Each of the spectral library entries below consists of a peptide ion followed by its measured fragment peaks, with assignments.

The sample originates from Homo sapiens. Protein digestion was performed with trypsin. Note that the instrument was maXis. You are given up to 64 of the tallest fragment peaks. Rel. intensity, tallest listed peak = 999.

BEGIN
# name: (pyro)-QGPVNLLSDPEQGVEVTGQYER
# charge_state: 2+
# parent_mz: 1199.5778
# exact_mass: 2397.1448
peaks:
467.222   34 y(3)
480.227   23
486.247   10
492.249   17
511.252   20 PEQGV internal
590.727   11
592.309   302 b(6)
595.284   26 y(4)
613.347   16
652.310   67 y(5)
666.911   12
680.064   10
705.390   164 b(7)
730.303   13
747.457   10
753.352   72 y(6)
769.371   12
780.413   13
792.424   66 b(8)
801.970   14
852.418   13 y(7)
889.454   18 b(9)-18
907.450   25 b(9)
924.434   11
937.462   19
941.430   11
957.454   14
965.424   19
981.459   36 y(8)
1039.482   13
1042.474   13
1057.111   11
1064.442   12
1099.878   14
1131.498   12
1137.555   26 y(10)
1139.558   10
1147.577   20
1160.928   15
1162.545   13
1164.560   11
1179.059   14
1189.507   21
1190.584   41 p-18(2+)
1192.092   52
1194.052   12
1201.579   85
1203.505   19
1248.591   14 y(11)-17
1265.625   17 y(11)
1335.712   24
1465.635   20
1491.715   95 y(13)
1645.807   15 b(16)
1679.752   11
1693.775   33 y(15)
2033.971   24 y(18)
2083.775   20
2336.131   27
2396.148   144
2398.147   999 p
2400.626   21
2403.153   82
END
Estimated confidence: almost certain, 99%